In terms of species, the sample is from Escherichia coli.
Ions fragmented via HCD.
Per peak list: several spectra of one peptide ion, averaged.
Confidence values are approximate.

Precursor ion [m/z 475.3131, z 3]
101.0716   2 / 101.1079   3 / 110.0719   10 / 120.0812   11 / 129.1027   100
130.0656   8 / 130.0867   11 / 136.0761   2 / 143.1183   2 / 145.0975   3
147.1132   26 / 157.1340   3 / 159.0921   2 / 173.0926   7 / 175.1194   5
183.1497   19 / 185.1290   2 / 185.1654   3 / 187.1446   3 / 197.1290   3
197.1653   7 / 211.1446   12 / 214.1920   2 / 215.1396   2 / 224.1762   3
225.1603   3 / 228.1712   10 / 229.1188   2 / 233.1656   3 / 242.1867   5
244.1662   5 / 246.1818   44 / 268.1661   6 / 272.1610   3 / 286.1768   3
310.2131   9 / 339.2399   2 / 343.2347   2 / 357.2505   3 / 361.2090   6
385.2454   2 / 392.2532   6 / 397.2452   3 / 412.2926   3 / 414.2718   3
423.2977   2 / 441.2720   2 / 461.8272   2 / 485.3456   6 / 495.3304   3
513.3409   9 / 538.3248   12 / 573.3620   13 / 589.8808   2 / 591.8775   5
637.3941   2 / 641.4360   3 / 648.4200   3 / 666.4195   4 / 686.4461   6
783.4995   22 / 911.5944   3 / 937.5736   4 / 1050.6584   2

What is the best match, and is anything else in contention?
KLTAVKPIVIDVK [very high, 99%]

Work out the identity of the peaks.
101.1079 a1; 129.1027 y1-H2O; 130.0867 y1-NH3; 147.1132 y1; 214.1920 a2; 224.1762 b2-H2O; 225.1603 b2-NH3; 228.1712 y2-H2O; 242.1867 b2; 246.1818 y2; 268.1661 internal LTA-H2O; 272.1610 internal TAV; 286.1768 internal LTA; 310.2131 internal PIV; 339.2399 internal KPI; 343.2347 b3; 361.2090 y3; 385.2454 internal LTAV; 392.2532 y7 2+; 397.2452 b4-NH3; 414.2718 b4; 423.2977 internal PIVI; 441.2720 internal IVID; 485.3456 a5; 495.3304 b5-H2O; 513.3409 b5; 538.3248 internal PIVID; 573.3620 y5; 589.8808 b11 2+; 591.8775 y11 2+; 637.3941 internal PIVIDV; 641.4360 b6; 648.4200 y12 2+; 686.4461 y6; 783.4995 y7; 911.5944 y8

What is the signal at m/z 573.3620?
What appears at m/z 573.3620 is y5, namely the last 5 residues (VIDVK), charge 1+.

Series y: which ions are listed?
y1, y2, y3, y5, y6, y7, y8, y11 and y12.

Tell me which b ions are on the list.
b2, b3, b4, b5, b6 and b11.